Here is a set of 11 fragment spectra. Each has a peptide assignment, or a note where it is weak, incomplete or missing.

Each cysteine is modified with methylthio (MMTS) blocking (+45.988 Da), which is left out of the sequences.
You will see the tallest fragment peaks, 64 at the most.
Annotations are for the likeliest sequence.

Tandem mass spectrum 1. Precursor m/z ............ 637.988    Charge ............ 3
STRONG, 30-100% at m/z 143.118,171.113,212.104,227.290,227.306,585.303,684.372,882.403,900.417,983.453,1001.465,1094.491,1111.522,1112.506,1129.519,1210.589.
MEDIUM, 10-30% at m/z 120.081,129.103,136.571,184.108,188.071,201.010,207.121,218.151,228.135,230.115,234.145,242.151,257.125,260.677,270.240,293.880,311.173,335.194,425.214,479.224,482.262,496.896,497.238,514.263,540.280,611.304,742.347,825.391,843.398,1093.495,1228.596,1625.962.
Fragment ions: y2 (234.145); y3 (335.194); y4 (482.262); y5 (611.304); y6 (742.347); y7 (843.398); y8 (900.417); y9 (1001.465); y10 (1129.519); y11 (1228.596); b2 (171.113); b3 (242.151); b7 (585.303); b8 (684.372); y1-H2O (129.103); y7-H2O (825.391); y8-H2O (882.403); y9-H2O (983.453); y10-H2O (1111.522); y10-NH3 (1112.506); y11-H2O (1210.589); b4-H2O (311.173); a2 (143.118); QT-H2O internal (212.104); VQ internal (228.135); QT internal (230.115); AAN internal (257.125); F immonium (120.081)
Call: VAASAANVVQTGTMEFTSK
Confidence in the match: 0.98
Neutral mass: 1910.942 Da | Order not shown by the fragments: V1-A2, S4-N7, S18-K19

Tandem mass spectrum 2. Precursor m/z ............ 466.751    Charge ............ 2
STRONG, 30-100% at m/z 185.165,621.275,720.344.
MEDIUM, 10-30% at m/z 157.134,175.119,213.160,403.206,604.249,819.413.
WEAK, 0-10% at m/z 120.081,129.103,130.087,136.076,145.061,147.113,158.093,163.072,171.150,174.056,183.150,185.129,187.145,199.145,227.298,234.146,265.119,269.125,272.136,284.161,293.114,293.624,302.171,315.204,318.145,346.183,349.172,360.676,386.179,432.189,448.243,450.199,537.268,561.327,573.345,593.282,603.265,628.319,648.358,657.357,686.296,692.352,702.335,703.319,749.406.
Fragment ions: y1 (175.119); y3 (346.183); y4 (403.206); y5 (621.275); y6 (720.344); y6²⁺ (360.676); y7 (819.413); b2 (213.160); y1-NH3 (158.093); y2-NH3 (272.136); y4-NH3 (386.179); y5-NH3 (604.249); y6-NH3 (703.319); a2 (185.165); VV-CO internal (171.150); VV internal (199.145); VW[Dioxidation] internal (318.145); VW[Dioxidation]GG internal (432.189)
Call: LVVW[Dioxidation]GGNR
Confidence in the match: 0.90
Neutral mass: 931.487 Da | Order not shown by the fragments: G6-N7

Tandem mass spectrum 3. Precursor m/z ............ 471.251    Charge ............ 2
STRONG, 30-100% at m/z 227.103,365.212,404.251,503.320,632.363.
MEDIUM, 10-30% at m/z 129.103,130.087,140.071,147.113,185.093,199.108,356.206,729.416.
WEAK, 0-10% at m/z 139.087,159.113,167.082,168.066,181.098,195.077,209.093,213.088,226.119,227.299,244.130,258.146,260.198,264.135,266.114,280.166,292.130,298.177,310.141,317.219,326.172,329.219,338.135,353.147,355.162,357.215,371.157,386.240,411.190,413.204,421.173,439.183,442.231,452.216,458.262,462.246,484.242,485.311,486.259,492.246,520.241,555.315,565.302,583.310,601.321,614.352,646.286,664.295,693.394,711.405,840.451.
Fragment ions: y1 (147.113); y2 (260.198); y3 (317.219); y4 (404.251); y5 (503.320); y6 (632.363); y7 (729.416); y7²⁺ (365.212); b2 (213.088); b3 (310.141); b4 (439.183); y1-H2O (129.103); y1-NH3 (130.087); y4-H2O (386.240); y5-H2O (485.311); y6-H2O (614.352); y7-H2O (711.405); y7-H2O²⁺ (356.206); b2-H2O (195.077); b3-H2O (292.130); b4-H2O (421.173); b5-H2O (520.241); b7-H2O (664.295); a2 (185.093); a4 (411.190); prec-H2O²⁺ (462.246); T[Dehydrated]P internal (181.098); PE-CO internal (199.108); PE-H2O internal (209.093); VSG-H2O internal (226.119); PE internal (227.103); VSG internal (244.130); SGL internal (258.146); PEV internal (326.172); VSGL internal (357.215); PEVS internal (413.204); PEVSGL internal (583.310)
Call: ET[Dehydrated]PEVSGLK
Confidence in the match: 0.60
Competing matches: E[Dehydrated]TPEVSGLK (0.30)
These differ only in where the modification sits.
Neutral mass: 940.487 Da

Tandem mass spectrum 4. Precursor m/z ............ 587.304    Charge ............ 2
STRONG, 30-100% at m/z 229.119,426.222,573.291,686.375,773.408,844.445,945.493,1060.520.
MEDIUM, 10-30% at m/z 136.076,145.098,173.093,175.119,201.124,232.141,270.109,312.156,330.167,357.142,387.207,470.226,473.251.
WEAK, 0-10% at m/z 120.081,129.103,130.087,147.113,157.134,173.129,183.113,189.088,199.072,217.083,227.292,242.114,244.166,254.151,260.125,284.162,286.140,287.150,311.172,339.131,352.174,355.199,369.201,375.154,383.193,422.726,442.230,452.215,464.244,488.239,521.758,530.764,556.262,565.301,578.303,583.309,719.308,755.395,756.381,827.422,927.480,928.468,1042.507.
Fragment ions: y1 (175.119); y2 (232.141); y3 (369.201); y4 (426.222); y5 (573.291); y5²⁺ (287.150); y6 (686.375); y7 (773.408); y7²⁺ (387.207); y8 (844.445); y8²⁺ (422.726); y9 (945.493); y9²⁺ (473.251); y10 (1060.520); y10²⁺ (530.764); b2 (229.119); b3 (330.167); b5 (488.239); y3-NH3 (352.174); y5-NH3 (556.262); y7-H2O (755.395); y7-NH3 (756.381); y8-NH3 (827.422); y9-H2O (927.480); y9-NH3 (928.468); y9-H2O²⁺ (464.244); y10-H2O (1042.507); y10-H2O²⁺ (521.758); b3-H2O (312.156); b4-H2O (383.193); b5-H2O (470.226); b6-H2O (583.309); a2 (201.124); prec-H2O²⁺ (578.303); TA-CO internal (145.098); TA internal (173.093); DT-CO internal (189.088); DT-H2O internal (199.072); DT internal (217.083); TAS-H2O internal (242.114); TAS internal (260.125); DTAS internal (375.154); F immonium (120.081)
Call: IDTASIFGHGR
Confidence in the match: 0.99
Neutral mass: 1172.593 Da | Order not shown by the fragments: none

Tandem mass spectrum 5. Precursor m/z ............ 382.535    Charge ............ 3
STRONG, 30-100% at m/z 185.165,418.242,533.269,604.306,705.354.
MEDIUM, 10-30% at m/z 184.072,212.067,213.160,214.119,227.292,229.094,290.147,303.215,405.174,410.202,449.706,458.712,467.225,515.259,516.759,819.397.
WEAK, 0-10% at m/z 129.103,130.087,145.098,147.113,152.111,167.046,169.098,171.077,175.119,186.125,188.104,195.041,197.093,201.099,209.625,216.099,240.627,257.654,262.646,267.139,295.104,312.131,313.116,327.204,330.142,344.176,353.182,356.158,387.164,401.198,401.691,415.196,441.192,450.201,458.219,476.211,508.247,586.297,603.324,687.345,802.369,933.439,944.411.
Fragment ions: y1 (147.113); y4 (533.269); y4²⁺ (267.139); y5 (604.306); y6 (705.354); y6²⁺ (353.182); y7 (819.397); y7²⁺ (410.202); b4 (327.204); y1-H2O (129.103); y1-NH3 (130.087); y4-H2O (515.259); y5-H2O (586.297); y6-H2O (687.345); y6-H2O²⁺ (344.176); y7-NH3 (802.369); y7-H2O²⁺ (401.198); y7-NH3²⁺ (401.691); PW[Oxidation]S internal (387.164)
Call: GLGVNTAPW[Oxidation]SK
Confidence in the match: 0.65
Competing matches: GLGVNTAP[Oxidation]WSK (0.10); none of these (0.25)
These differ only in where the modification sits.
Neutral mass: 1144.583 Da

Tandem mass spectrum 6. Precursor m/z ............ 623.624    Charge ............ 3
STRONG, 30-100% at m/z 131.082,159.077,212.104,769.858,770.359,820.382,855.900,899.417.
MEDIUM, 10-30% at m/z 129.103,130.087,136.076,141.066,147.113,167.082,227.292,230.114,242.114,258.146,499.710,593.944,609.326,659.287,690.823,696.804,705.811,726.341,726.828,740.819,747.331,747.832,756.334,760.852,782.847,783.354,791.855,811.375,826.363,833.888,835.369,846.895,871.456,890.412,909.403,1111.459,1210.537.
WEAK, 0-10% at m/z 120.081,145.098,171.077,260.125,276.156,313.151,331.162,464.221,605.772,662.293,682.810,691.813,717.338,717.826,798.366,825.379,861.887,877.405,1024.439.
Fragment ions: y1 (147.113); y2 (276.156); y5 (609.326); y7 (871.456); y8 (1024.439); y9 (1111.459); y10 (1210.537); y10²⁺ (605.772); y12²⁺ (690.823); y13²⁺ (726.341); y14²⁺ (769.858); y15²⁺ (820.382); y16²⁺ (855.900); y17²⁺ (899.417); b2 (159.077); b3 (230.114); b4 (331.162); y1-H2O (129.103); y1-NH3 (130.087); y2-H2O (258.146); y13-H2O²⁺ (717.338); y13-NH3²⁺ (717.826); y14-H2O²⁺ (760.852); y15-H2O²⁺ (811.375); y16-H2O²⁺ (846.895); y17-H2O²⁺ (890.412); b2-H2O (141.066); b3-H2O (212.104); b4-H2O (313.151); a2 (131.082); SAT-H2O internal (242.114); SAT internal (260.125); Y immonium (136.076); y14²⁺ M+1 (770.359)
Call: ASATSAAVVSDYVGYLEK with a calcium ion in place of two protons (+37.947 Da); the site is not settled
Confidence in the match: 0.90
Neutral mass: 1867.850 Da

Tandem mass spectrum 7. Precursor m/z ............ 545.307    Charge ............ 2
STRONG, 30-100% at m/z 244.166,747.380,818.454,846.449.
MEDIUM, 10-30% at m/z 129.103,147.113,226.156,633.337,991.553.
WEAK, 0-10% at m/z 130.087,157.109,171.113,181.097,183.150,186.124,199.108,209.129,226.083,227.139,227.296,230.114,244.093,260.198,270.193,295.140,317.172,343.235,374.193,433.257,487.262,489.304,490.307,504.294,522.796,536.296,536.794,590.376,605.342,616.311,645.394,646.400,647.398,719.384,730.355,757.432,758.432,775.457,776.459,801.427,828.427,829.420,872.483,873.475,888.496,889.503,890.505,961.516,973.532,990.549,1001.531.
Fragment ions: y1 (147.113); y2 (244.166); y3 (343.235); b2 (270.193); b3 (433.257); b4 (504.294); b5 (633.337); b5²⁺ (317.172); b6 (747.380); b6²⁺ (374.193); b7 (846.449); y1-H2O (129.103); y1-NH3 (130.087); y2-H2O (226.156); y2-NH3 (227.139); b5-NH3 (616.311); b6-NH3 (730.355); b7-NH3 (829.420); a5 (605.342); a6 (719.384); a7 (818.454); prec-NH3²⁺ (536.794); EN-H2O internal (226.083); EN internal (244.093)
Call: RIYAENVPK
Confidence in the match: 0.99
Neutral mass: 1088.599 Da | Order not shown by the fragments: R1-I2

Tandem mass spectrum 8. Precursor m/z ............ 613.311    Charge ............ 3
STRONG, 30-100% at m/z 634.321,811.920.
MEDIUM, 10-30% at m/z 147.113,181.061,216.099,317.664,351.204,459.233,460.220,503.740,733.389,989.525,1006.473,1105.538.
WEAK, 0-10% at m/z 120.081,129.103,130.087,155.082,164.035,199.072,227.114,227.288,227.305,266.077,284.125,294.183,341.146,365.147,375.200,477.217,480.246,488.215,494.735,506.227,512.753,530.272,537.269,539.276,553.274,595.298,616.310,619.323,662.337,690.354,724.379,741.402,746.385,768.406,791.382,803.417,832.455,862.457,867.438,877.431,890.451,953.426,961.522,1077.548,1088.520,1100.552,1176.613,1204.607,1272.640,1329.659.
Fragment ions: y1 (147.113); y2 (294.183); y3 (351.204); y4 (480.246); y5 (537.269); y6 (634.321); y6²⁺ (317.664); y7 (733.389); y8 (832.455); y13²⁺ (690.354); y14²⁺ (768.406); y15²⁺ (811.920); b2 (216.099); b4 (459.233); b7 (724.379); b8 (877.431); b9 (1006.473); b9²⁺ (503.740); b10 (1105.538); b10²⁺ (553.274); b11 (1204.607); y1-H2O (129.103); y1-NH3 (130.087); y6-H2O (616.310); y16-NH3²⁺ (867.438); b2-NH3 (199.072); b9-H2O²⁺ (494.735); b10-NH3 (1088.520); a10 (1077.548); a11 (1176.613); PG internal (155.082); PGE internal (284.125); PGEG internal (341.146); PGEGF internal (488.215); F immonium (120.081)
Call: SQSRPPAH[Oxidation]EVVPGEGFK
Confidence in the match: 0.70
Competing matches: none of these (0.30)
Neutral mass: 1836.911 Da

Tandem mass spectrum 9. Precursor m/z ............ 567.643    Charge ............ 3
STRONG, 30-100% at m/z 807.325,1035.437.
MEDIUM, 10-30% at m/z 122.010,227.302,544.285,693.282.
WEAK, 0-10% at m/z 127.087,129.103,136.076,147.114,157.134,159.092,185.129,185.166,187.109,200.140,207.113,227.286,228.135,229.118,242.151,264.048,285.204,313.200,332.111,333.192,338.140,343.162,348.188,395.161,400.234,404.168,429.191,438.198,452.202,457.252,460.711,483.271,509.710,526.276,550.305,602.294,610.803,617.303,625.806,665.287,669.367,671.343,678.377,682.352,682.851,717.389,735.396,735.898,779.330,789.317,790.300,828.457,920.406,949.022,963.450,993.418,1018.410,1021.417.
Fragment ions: nothing assigned
Call: not identified
Neutral mass: 1699.907 Da

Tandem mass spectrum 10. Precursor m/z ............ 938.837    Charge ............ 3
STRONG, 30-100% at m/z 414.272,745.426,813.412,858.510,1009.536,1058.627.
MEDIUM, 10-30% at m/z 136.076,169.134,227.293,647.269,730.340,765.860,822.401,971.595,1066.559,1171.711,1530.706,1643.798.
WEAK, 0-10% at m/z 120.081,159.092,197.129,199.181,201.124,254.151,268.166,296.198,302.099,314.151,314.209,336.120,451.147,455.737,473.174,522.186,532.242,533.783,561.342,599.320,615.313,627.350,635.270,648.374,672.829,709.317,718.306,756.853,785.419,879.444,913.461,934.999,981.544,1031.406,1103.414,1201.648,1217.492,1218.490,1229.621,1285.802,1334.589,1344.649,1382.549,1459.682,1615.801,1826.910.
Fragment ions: y4 (414.272); y5 (561.342); y6 (648.374); y7 (745.426); y8 (858.510); y9 (971.595); y10 (1058.627); y11 (1171.711); b5 (627.350); b7 (813.412); b8²⁺ (455.737); b9 (1009.536); b10 (1066.559); b10²⁺ (533.783); b11 (1229.621); b11²⁺ (615.313); b12 (1344.649); b12²⁺ (672.829); b13 (1459.682); b13²⁺ (730.340); b14 (1530.706); b14²⁺ (765.860); b15 (1643.798); b15²⁺ (822.401); b14-H2O²⁺ (756.853); b17-H2O²⁺ (913.461); a2 (199.181); a7 (785.419); a9 (981.544); a15 (1615.801); PV-CO internal (169.134); PV internal (197.129); IS internal (201.124); PVG internal (254.151); PGI internal (268.166); LIS-H2O internal (296.198); EDG internal (302.099); LIS internal (314.209); GYN[Deamidated] internal (336.120); GYN[Deamidated]D internal (451.147); PVGYN[Deamidated] internal (532.242); PSFPGI internal (599.320); PVGYN[Deamidated]D internal (647.269); F immonium (120.081); Y immonium (136.076)
Call: ILREDGEPVGYN[Deamidated]DALISILPSFPGIK
Confidence in the match: 0.99
Neutral mass: 2813.489 Da | Order not shown by the fragments: I1-D5, G6-E7, P23-K26

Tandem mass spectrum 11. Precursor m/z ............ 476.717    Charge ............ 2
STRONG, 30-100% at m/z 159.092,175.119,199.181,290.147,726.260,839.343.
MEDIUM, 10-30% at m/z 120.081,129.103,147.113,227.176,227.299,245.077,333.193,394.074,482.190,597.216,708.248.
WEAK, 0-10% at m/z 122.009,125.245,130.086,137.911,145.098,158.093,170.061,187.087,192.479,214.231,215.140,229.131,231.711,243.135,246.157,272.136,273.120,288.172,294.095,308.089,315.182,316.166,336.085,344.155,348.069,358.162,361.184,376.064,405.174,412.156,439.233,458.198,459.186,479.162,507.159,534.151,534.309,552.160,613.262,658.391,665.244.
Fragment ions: y1 (147.113); y2 (333.193); y3 (482.190); y4 (597.216); y5 (726.260); y6 (839.343); b2 (227.176); y1-H2O (129.103); y1-NH3 (130.086); y2-H2O (315.182); y2-NH3 (316.166); y5-H2O (708.248); a2 (199.181); LE-CO internal (215.140); LE internal (243.135); ED internal (245.077); CW-CO internal (308.089); CW internal (336.085); LED internal (358.162); EDC-H2O internal (376.064); EDC internal (394.074); LEDC internal (507.159); W immonium (159.092)
Call: LLEDCWK
Confidence in the match: 0.99
Neutral mass: 951.419 Da | Order not shown by the fragments: none

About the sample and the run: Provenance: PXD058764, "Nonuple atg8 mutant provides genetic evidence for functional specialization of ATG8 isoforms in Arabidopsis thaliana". Biological source: Arabidopsis thaliana. The sample: strain: Col-0; material: seedlings, 7-day-old; extract: streptavidin pull-down of biotinylated proteins, on-bead trypsin digest. Protein cleavage by trypsin. Measured on Orbitrap Exploris 480 (HCD).